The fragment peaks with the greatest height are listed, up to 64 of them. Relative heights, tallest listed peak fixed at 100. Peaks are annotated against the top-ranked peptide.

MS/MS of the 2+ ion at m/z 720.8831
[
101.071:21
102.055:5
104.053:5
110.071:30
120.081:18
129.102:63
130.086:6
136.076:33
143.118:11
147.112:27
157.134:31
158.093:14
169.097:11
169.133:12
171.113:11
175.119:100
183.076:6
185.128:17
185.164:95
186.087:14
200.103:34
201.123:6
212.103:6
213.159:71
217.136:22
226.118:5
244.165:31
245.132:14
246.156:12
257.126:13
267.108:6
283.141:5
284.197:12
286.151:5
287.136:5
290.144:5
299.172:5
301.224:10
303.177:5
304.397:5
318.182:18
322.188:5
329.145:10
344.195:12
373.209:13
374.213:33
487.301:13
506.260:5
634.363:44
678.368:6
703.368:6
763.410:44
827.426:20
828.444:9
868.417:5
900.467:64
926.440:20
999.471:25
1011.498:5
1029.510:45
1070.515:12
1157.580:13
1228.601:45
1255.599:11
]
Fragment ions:
* 101.071 = imm(Q)
* 102.055 = imm(E)
* 110.071 = imm(H)
* 120.081 = imm(F)
* 143.118 = int VA-CO
* 157.134 = int LA-CO
* 158.093 = y1-NH3
* 171.113 = int VA
* 175.119 = y1
* 185.128 = int LA
* 185.164 = a2
* 200.103 = int AQ
* 213.159 = b2
* 267.108 = int EH
* 284.197 = b3
* 286.151 = y2-NH3
* 299.172 = int VAQ
* 303.177 = y2
* 329.145 = int AQE
* 374.213 = y3
* 487.301 = y4
* 506.260 = y8-H2O 2+
* 634.363 = y5
* 763.410 = y6
* 900.467 = y7
* 1011.498 = y8-H2O
* 1029.510 = y8
* 1157.580 = y9
* 1228.601 = y10
Sequences that fit: {"LVAQEHEFLAQR": "confident"}
Modifications: none; Calculated monoisotopic mass: 1439.7521 Da; Explained intensity: 63%; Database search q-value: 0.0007; Protein match: Mitochondrial inner membrane protease subunit 2 (PCOR1329_LOCUS23803, A0ABN9RU89); Residues: 85-96

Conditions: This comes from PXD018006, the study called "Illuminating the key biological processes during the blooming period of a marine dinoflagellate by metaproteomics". The sample comes from Prorocentrum donghaiense. Sample details: material: cells (field phytoplankton); setting: coastal sea, dinoflagellate bloom area; extract: tryptic peptides, high-pH reversed-phase fraction. The peptides result from digestion with trypsin. Instrument = Q Exactive HF; fragmentation = HCD.